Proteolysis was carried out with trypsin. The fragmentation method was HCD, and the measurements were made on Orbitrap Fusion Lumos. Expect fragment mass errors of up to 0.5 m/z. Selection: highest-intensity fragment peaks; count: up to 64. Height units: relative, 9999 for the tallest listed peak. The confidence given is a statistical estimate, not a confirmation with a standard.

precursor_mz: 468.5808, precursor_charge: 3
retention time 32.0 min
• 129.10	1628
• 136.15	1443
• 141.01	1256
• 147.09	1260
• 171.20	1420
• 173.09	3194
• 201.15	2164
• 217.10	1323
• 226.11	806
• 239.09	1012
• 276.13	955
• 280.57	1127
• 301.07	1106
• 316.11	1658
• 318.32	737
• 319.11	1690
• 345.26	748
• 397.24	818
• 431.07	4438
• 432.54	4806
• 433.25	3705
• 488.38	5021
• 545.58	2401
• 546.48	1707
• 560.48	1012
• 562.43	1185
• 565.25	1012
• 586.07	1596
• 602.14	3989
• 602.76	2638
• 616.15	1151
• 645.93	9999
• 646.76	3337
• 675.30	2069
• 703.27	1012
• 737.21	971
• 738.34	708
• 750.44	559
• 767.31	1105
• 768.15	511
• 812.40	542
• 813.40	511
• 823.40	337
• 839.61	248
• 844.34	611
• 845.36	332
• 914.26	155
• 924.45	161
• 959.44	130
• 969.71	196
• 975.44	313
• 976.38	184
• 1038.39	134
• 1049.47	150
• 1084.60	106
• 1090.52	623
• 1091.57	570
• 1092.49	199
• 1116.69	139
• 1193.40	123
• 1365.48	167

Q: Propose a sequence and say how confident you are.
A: ISLDYHDIKGSR (firm)

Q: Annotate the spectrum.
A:
- immonium Y, 136.15
- a(2)+, 173.09
- b(2)+, 201.15
- y(6)+++, 226.11
- y(5)++, 280.57
- y(3)-H2O+, 301.07
- y(3)+, 319.11
- y(11)+++, 431.07
- y(8)++, 488.38
- y(9)++, 545.58
- y(5)+, 560.48
- y(10)++, 602.14
- y(11)++, 645.93
- y(6)+, 675.30
- y(7)+, 812.40
- b(7)+, 844.34
- b(7)+ isotope, 845.36
- y(8)+, 975.44
- y(8)+ isotope, 976.38
- y(9)+, 1090.52

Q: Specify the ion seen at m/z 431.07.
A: The peak at m/z 431.07 comes from y(11)+++, that is, the last 11 residues (SLDYHDIKGSR), charge 3+.

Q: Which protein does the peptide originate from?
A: Intermembrane lipid transfer protein VPS13C (Vps13c, Q8BX70), residues 961 to 972.